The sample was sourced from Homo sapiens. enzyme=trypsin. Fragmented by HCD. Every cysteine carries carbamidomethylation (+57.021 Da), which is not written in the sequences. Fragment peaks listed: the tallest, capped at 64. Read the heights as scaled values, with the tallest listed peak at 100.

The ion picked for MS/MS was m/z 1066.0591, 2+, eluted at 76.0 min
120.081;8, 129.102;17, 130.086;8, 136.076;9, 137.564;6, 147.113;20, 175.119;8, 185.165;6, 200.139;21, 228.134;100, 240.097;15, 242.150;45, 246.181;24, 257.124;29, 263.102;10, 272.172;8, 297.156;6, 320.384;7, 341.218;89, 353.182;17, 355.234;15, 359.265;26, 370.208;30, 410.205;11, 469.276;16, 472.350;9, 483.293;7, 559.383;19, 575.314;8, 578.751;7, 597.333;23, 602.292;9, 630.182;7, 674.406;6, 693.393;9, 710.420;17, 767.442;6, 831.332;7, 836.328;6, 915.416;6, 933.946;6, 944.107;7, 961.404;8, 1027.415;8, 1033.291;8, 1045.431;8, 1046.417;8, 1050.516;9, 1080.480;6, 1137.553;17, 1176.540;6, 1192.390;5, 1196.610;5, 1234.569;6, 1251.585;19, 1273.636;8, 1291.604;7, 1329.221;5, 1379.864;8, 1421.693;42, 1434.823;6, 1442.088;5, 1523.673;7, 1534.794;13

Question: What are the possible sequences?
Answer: [Carbamyl]-AILQQLGLNSTCDDSILVK, 0.99

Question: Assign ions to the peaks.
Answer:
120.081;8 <none>, 129.102;17 <y1-18>, 130.086;8 <y1-17>, 136.076;9 <none>, 137.564;6 <none>, 147.113;20 <y1>, 175.119;8 <none>, 185.165;6 <none>, 200.139;21 <a2>, 228.134;100 <b2>, 240.097;15 <none>, 242.150;45 <int(LQ)>, 246.181;24 <y2>, 257.124;29 <int(QQ)>, 263.102;10 <none>, 272.172;8 <none>, 297.156;6 <none>, 320.384;7 <none>, 341.218;89 <b3>, 353.182;17 <none>, 355.234;15 <int(ILQ)>, 359.265;26 <y3>, 370.208;30 <int(LQQ)>, 410.205;11 <none>, 469.276;16 <b4>, 472.350;9 <y4>, 483.293;7 <int(ILQQ)>, 559.383;19 <y5>, 575.314;8 <none>, 578.751;7 <none>, 597.333;23 <b5>, 602.292;9 <none>, 630.182;7 <none>, 674.406;6 <y6>, 693.393;9 <b6-17>, 710.420;17 <b6>, 767.442;6 <b7>, 831.332;7 <none>, 836.328;6 <none>, 915.416;6 <none>, 933.946;6 <none>, 944.107;7 <none>, 961.404;8 <none>, 1027.415;8 <none>, 1033.291;8 <none>, 1045.431;8 <none>, 1046.417;8 <none>, 1050.516;9 <y9>, 1080.480;6 <none>, 1137.553;17 <y10>, 1176.540;6 <none>, 1192.390;5 <none>, 1196.610;5 <none>, 1234.569;6 <y11-17>, 1251.585;19 <y11>, 1273.636;8 <none>, 1291.604;7 <none>, 1329.221;5 <none>, 1379.864;8 <none>, 1421.693;42 <y13>, 1434.823;6 <none>, 1442.088;5 <none>, 1523.673;7 <none>, 1534.794;13 <none>

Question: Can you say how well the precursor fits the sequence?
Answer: m/z calculated: 1066.0568. Resulting error: +2.1 ppm.

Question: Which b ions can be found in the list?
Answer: b2, b3, b4, b5, b6 and b7.